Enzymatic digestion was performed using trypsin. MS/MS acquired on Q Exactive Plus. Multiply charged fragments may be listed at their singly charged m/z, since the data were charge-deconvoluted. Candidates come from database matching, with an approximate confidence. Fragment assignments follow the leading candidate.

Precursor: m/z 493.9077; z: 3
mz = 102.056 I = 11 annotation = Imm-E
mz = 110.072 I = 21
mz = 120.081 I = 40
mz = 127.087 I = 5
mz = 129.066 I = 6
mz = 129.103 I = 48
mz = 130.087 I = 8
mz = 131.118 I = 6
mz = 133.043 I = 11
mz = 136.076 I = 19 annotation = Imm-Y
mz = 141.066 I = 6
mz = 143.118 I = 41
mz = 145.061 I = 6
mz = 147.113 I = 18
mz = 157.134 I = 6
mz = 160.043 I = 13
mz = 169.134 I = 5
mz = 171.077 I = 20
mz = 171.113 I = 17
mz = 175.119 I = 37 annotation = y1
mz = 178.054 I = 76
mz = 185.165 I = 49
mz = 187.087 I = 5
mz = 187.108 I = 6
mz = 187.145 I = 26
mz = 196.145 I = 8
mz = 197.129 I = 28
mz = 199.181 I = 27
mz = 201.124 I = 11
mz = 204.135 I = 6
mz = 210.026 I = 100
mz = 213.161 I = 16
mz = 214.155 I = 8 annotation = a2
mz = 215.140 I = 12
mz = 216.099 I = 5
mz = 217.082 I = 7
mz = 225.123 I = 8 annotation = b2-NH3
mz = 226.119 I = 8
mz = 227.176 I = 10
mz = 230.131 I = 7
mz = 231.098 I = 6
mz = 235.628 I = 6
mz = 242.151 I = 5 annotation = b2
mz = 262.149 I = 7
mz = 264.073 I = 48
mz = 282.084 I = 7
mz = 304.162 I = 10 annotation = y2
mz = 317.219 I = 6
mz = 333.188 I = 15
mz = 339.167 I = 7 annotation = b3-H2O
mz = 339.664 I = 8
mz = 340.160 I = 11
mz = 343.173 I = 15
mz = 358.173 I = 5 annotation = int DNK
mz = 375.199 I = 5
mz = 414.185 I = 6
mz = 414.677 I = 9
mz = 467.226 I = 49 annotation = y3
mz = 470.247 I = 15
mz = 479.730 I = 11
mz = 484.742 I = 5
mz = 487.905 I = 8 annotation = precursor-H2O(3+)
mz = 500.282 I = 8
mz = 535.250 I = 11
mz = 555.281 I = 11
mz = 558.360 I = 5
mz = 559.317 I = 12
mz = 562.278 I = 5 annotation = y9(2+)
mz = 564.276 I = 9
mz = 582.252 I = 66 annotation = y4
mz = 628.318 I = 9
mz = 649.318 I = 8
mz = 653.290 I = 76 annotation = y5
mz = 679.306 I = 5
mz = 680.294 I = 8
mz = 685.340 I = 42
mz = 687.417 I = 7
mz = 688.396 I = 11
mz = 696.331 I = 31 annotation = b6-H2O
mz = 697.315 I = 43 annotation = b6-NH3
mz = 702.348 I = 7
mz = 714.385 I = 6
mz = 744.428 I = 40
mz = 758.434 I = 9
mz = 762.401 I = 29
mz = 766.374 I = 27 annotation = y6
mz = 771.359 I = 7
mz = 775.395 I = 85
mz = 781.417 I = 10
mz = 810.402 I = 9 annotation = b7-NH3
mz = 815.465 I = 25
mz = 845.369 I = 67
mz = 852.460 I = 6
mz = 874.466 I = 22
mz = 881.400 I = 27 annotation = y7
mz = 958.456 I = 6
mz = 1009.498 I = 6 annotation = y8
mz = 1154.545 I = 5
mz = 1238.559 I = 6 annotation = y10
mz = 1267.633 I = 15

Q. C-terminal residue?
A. R, arginine.

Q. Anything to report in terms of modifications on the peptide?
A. Modifications to report: none.

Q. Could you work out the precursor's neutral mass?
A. Mass (neutral) 1478.701 Da, computed as (m/z − 1.00728) × 3.

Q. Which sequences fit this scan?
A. QLDNKDIADYER
P(correct): 99%

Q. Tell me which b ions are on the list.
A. b2.